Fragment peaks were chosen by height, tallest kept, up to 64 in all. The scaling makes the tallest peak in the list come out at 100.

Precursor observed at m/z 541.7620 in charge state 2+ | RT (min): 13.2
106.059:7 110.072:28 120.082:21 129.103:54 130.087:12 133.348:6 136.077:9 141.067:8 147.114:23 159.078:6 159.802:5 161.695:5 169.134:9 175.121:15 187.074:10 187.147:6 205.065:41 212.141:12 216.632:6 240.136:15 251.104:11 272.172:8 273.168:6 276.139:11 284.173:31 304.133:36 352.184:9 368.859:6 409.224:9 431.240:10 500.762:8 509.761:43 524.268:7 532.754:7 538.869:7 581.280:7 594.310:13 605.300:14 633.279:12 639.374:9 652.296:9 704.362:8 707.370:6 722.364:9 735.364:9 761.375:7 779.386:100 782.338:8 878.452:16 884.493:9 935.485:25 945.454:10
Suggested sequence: M[+15.9949]GVGQYFHK, confident
Mods: oxidation on M1
Formula: C49H71N13O13S
Monoisotopic mass: 1081.5015 Da
Error: +7.3 ppm
Share of listed intensity explained: 66%
Cleavages seen: 8 of 8
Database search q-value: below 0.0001
From protein: Dimethyl sulfoxide reductase DmsA (DEACI_1722, A0A8S0WHC7)
Position in protein: 595-603
Neutral mass: 1081.509 Da
Order not shown by the fragments: none
Fragment annotation:
110.07  imm H
120.08  imm F
129.10  y1-H2O
130.09  y1-NH3
136.08  imm Y
141.07  b2-CH4SO
147.11  y1
205.07  b2
240.14  b3-CH4SO
276.14  a3
284.17  y2
304.13  b3
431.24  y3
509.76  precursor-CH4SO^2
532.75  precursor-H2O^2
594.31  y4
722.36  y5
779.39  y6
878.45  y7
935.49  y8

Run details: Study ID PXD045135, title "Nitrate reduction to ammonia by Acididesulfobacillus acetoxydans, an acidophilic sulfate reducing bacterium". The sample was prepared from Acididesulfobacillus acetoxydans. Conditions of this sample: strain: DSM 29876; material: cells; medium: anoxic basal medium with glycerol and yeast extract; time: mid-exponential phase; treatment: nitrate as electron acceptor (20 mM nitrate). Proteolysis was carried out with trypsin. For these measurements the instrument was Orbitrap Exploris 480 and fragmentation was done by HCD.